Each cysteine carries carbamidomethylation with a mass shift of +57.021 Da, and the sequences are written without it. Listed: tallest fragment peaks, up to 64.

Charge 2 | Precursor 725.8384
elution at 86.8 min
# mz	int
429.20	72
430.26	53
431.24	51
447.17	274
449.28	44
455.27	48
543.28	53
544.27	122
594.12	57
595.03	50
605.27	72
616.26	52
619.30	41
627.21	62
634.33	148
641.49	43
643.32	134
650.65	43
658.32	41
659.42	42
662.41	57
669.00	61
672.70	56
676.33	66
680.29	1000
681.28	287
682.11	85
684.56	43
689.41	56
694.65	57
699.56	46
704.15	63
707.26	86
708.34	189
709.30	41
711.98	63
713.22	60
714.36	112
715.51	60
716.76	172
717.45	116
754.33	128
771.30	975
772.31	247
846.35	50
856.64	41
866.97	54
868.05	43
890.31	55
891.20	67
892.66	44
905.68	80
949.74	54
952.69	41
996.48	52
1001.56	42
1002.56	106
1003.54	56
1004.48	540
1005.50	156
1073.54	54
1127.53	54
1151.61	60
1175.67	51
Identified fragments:
- 429.20: b4-H2O
- 447.17: b4
- 455.27: y4
- 544.27: b5
- 658.32: b6
- 680.29: y6
- 681.28: y6+i
- 716.76: precursor-H2O²⁺
- 754.33: b7-NH3
- 771.30: b7
- 772.31: b7+i
- 996.48: b9
- 1004.48: y9
- 1005.50: y9+i
- 1127.53: b10
Proposed peptides:
1) GEIM[Oxidation]PNIPQMSAF | high
PTMs: oxidation on M4 | Chemical formula: C63H99N15O20S2 | Backbone bonds with an ion: 6 of 12 | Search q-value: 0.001 | Taxon: Escherichia coli | Order taken from the database: G1-M4, P8-Q9, S11-F13

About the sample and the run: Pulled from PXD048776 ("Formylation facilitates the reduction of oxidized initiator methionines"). The sample analysed here came from Escherichia coli. Sample details: method: C18 nanoLC, Orbitrap Fusion Lumos, positive mode, DDA CID. The peptides come from proteins digested with trypsin. Fragmented by CID. Low-resolution MS/MS; allow 0.5 m/z on fragment masses.